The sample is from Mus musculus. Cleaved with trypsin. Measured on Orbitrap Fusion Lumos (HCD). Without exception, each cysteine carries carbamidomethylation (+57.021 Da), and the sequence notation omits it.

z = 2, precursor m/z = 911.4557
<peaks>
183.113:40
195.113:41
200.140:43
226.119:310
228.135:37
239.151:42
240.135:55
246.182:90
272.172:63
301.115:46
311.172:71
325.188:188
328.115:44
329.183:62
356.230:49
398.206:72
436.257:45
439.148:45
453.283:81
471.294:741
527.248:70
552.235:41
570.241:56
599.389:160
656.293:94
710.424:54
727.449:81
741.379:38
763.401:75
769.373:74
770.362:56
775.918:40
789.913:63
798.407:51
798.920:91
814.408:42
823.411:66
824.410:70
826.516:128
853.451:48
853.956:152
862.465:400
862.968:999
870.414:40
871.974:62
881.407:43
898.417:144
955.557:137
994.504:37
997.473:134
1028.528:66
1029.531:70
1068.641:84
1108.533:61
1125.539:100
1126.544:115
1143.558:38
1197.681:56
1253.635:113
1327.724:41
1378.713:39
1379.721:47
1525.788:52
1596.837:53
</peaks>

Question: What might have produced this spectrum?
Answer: KAES[Phospho]EELEVQKPQVK - very strong

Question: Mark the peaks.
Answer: 183.113 = b2-NH3; 200.140 = b2; 226.119 = internal-PQ; 228.135 = internal-VQ; 246.182 = y2; 311.172 = b3-H2O; 325.188 = internal-PQV; 329.183 = b3; 356.230 = y3-H2O; 398.206 = b4-H3PO4; 453.283 = y4-H2O; 471.294 = y4; 527.248 = b5-H3PO4; 599.389 = y5; 656.293 = b6-H3PO4; 710.424 = y6-NH3; 727.449 = y6; 769.373 = b7-H3PO4; 826.516 = y7; 862.465 = parent-H3PO4(2+); 898.417 = b8-H3PO4; 955.557 = y8; 1068.641 = y9; 1125.539 = b10-H3PO4; 1126.544 = b10-H3PO4 M+1; 1197.681 = y10; 1253.635 = b11-H3PO4

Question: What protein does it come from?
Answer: SRC kinase signaling inhibitor 1 (Srcin1, Q9QWI6), residues 1107 to 1121.

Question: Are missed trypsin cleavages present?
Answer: The count is 1, after K1.